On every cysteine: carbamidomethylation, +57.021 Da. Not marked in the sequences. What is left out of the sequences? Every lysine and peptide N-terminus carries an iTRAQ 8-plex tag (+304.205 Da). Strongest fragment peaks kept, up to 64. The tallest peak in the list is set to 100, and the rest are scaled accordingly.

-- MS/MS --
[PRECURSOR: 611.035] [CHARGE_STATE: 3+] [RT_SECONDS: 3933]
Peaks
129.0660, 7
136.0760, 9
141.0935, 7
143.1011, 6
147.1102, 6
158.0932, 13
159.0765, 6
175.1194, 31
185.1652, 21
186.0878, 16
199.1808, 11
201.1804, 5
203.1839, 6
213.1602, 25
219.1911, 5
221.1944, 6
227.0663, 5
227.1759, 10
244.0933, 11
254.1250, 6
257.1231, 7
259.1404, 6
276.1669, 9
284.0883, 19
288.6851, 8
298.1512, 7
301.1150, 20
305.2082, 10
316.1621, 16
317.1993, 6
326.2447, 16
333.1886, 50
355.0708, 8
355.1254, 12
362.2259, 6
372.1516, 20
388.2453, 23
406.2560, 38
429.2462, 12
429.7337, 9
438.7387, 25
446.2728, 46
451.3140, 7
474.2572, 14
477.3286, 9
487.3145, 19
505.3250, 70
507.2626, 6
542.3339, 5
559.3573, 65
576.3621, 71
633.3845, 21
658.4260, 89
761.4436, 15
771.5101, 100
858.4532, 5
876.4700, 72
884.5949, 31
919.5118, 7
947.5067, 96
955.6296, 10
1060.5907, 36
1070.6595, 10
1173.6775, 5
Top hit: TVAGQDAIIVLLGTR
Confidence: confident
Runners-up: n/a
Mods: only the fixed ones; Elemental formula: C74[13C]7H143N22[15N]O24; Calculated mass: 1830.0882 Da; Intensity explained: 84%; Bonds covered: 14 of 14; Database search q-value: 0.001; Precursor neutral mass: 1830.083 Da; Order not shown by the fragments: none
Ions assigned:
129.0660 → AG internal
158.0932 → y1-17
159.0765 → GT internal
175.1194 → y1
185.1652 → IV-28 internal
186.0878 → GQ internal
199.1808 → II-28 internal
213.1602 → IV internal
227.1759 → II internal
244.0933 → QD internal
257.1231 → AGQ internal
259.1404 → y2-17
276.1669 → y2
301.1150 → GQD internal
316.1621 → y3-17
326.2447 → IIV internal
333.1886 → y3
372.1516 → AGQD internal
406.2560 → b1
429.2462 → y4-17
446.2728 → y4
477.3286 → a2
487.3145 → b2-18
505.3250 → b2
542.3339 → y5-17
559.3573 → y5
576.3621 → b3
633.3845 → b4
658.4260 → y6
761.4436 → b5
771.5101 → y7
858.4532 → b6-18
876.4700 → b6
884.5949 → y8
919.5118 → a7
947.5067 → b7
955.6296 → y9
1060.5907 → b8
1070.6595 → y10
1173.6775 → b9

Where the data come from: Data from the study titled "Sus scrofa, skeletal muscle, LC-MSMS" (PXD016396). Organism: Sus scrofa domesticus. Digest: trypsin. Acquisition: HCD on Orbitrap Fusion.